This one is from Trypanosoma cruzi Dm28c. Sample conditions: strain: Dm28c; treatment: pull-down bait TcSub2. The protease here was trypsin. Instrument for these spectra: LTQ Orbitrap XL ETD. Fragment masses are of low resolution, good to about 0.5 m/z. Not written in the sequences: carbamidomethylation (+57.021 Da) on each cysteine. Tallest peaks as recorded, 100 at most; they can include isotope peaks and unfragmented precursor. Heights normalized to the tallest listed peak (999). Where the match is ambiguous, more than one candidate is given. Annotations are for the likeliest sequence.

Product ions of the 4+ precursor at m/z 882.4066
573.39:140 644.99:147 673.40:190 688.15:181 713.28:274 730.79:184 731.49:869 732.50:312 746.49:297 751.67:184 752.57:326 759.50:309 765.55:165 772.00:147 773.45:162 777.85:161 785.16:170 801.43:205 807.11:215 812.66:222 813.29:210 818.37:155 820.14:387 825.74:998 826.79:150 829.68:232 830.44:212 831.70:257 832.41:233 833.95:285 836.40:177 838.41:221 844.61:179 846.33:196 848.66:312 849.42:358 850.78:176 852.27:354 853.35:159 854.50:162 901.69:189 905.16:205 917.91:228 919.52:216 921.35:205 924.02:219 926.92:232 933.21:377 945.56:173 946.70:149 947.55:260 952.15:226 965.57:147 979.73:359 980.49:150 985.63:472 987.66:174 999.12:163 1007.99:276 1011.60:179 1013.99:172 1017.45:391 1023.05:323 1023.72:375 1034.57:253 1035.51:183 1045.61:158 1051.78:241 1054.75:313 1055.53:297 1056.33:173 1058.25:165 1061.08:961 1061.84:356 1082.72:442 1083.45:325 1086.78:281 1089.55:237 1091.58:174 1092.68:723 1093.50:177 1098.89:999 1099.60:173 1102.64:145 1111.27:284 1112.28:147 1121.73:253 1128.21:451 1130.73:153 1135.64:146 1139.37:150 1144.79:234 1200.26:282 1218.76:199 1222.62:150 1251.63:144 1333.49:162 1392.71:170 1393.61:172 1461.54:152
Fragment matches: 573.39 = y5, 731.49 = y7, 732.50 = y7 isotope, 820.14 = b7, 833.95 = b14 2+, 919.52 = y9, 985.63 = b28 3+, 987.66 = y20 2+, 1034.57 = y10, 1035.51 = y10 isotope, 1051.78 = y21 2+, 1082.72 = b18 2+, 1091.58 = y11, 1098.89 = b31 3+, 1111.27 = b19 2+, 1218.76 = b22 2+
Interpretation: KEAESCDCLQGFQICHSLGGGTGS[Formyl]GMGTLLISK (likely); alternatively KEAESCDCLQGFQICHSLGGGTGSGMGT[Formyl]LLISK (long shot)
These differ only in where the modification sits.